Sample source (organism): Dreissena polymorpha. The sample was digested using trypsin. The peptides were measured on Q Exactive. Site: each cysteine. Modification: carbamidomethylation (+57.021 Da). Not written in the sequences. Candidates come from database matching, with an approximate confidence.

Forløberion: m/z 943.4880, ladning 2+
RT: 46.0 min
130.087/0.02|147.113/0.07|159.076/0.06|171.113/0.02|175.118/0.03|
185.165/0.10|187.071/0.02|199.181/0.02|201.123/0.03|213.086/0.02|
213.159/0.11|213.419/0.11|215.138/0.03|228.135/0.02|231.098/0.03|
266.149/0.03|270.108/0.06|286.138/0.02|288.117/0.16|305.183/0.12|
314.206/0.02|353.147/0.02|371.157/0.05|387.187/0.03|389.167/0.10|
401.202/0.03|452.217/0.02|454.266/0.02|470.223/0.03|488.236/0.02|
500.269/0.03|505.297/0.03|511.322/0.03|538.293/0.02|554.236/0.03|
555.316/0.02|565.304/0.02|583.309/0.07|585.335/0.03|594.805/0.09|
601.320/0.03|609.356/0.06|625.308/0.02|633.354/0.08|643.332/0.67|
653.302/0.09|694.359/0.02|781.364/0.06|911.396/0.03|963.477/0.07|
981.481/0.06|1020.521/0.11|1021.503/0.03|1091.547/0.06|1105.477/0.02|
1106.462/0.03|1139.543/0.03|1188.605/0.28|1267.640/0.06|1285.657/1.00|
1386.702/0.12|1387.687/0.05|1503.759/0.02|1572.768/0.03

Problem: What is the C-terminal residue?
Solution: It is lysine (K).

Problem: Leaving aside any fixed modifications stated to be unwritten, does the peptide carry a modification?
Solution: Modifications to report: none.

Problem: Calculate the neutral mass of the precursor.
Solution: That works out to 1884.961 Da: (m/z − 1.00728) × 2.

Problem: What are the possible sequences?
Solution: VLTGETPPAGCAVQTVSAK
Chance of being right: 0.99

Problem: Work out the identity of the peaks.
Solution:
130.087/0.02 y1-NH3|147.113/0.07 y1|159.076/0.06 int(TG)|171.113/0.02 int(AV)|175.118/0.03 n/a|
185.165/0.10 a2|187.071/0.02 int(GE)|199.181/0.02 n/a|201.123/0.03 y2-NH3|213.086/0.02 int(ET-H2O)|
213.159/0.11 b2|213.419/0.11 n/a|215.138/0.03 int(LT)|228.135/0.02 int(VQ)|231.098/0.03 int(ET)|
266.149/0.03 int(PPA)|270.108/0.06 int(TGE-H2O)|286.138/0.02 n/a|288.117/0.16 int(TGE)|305.183/0.12 y3|
314.206/0.02 b3|353.147/0.02 n/a|371.157/0.05 n/a|387.187/0.03 n/a|389.167/0.10 int(TGET)|
401.202/0.03 int(LTGE)|452.217/0.02 n/a|454.266/0.02 n/a|470.223/0.03 n/a|488.236/0.02 n/a|
500.269/0.03 b5|505.297/0.03 y5|511.322/0.03 n/a|538.293/0.02 n/a|554.236/0.03 int(PPAGCA)|
555.316/0.02 n/a|565.304/0.02 n/a|583.309/0.07 b6-H2O|585.335/0.03 n/a|594.805/0.09 y12++|
601.320/0.03 b6|609.356/0.06 n/a|625.308/0.02 n/a|633.354/0.08 y6|643.332/0.67 y13++|
653.302/0.09 n/a|694.359/0.02 n/a|781.364/0.06 n/a|911.396/0.03 n/a|963.477/0.07 y9|
981.481/0.06 n/a|1020.521/0.11 y10|1021.503/0.03 n/a|1091.547/0.06 y11|1105.477/0.02 n/a|
1106.462/0.03 n/a|1139.543/0.03 n/a|1188.605/0.28 y12|1267.640/0.06 y13-H2O|1285.657/1.00 y13|
1386.702/0.12 y14|1387.687/0.05 n/a|1503.759/0.02 n/a|1572.768/0.03 y16